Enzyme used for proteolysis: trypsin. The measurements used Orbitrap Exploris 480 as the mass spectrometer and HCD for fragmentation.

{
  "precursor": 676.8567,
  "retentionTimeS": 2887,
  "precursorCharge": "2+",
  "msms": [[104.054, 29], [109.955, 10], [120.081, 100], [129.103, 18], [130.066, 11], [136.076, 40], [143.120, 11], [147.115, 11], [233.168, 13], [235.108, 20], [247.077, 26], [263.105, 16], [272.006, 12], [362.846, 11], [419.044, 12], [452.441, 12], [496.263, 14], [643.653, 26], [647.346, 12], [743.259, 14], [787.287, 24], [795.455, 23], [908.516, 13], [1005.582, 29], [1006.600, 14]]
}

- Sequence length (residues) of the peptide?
  Residue count: 12.

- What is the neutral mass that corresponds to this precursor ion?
  (m/z − 1.00728) × 2 = 1351.699 Da.

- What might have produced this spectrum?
  MDTPLSVLAFMK - 99%

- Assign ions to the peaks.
  147.115 (y1), 496.263 (y4), 795.455 (y7), 908.516 (y8), 1005.582 (y9), 247.077 (b2), 129.103 (y1-H2O), 104.054 (immonium M), 120.081 (immonium F)

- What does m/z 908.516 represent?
  Ion y8 is the peak at m/z 908.516: the last 8 residues (LSVLAFMK), charge 1+.

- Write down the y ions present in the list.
  y1, y4, y7, y8 and y9.

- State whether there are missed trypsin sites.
  There are none.

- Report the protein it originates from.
  Uncharacterized protein (C3Y92_20480, A0A4P6HTY1, Solidesulfovibrio carbinolicus), residues 279 to 290.